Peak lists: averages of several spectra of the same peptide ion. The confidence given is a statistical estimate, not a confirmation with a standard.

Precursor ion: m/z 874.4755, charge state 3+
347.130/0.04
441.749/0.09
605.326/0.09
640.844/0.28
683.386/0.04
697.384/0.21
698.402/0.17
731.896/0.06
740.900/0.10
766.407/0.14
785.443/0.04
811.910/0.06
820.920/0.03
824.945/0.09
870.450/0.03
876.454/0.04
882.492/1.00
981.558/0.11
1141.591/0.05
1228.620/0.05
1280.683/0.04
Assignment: IFQILHQTIDALSC[Carbamidomethyl]VPSPELALR, 90%
PTMs: carbamidomethylation on C14; Chemical formula: C118H193N31O34S; Matched intensity: 85%; Bond coverage: 8 of 22; Residues whose order the peaks leave open: I1-D10, P18-R23
Annotated peaks: y6 (698.402), y7 (785.443), y8 (882.492), y8++ (441.749), y10 (1141.591), y11 (1228.620), b10++ (605.326), b11 (1280.683), b11++ (640.844), b12++ (697.384), b13++ (740.900), b14++ (820.920), b15++ (870.450), b13-H2O++ (731.896), b14-H2O++ (811.910), int SC[Carbamidomethyl]V (347.130)

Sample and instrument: Source species: Zea mays. Note that fragmentation was by CID.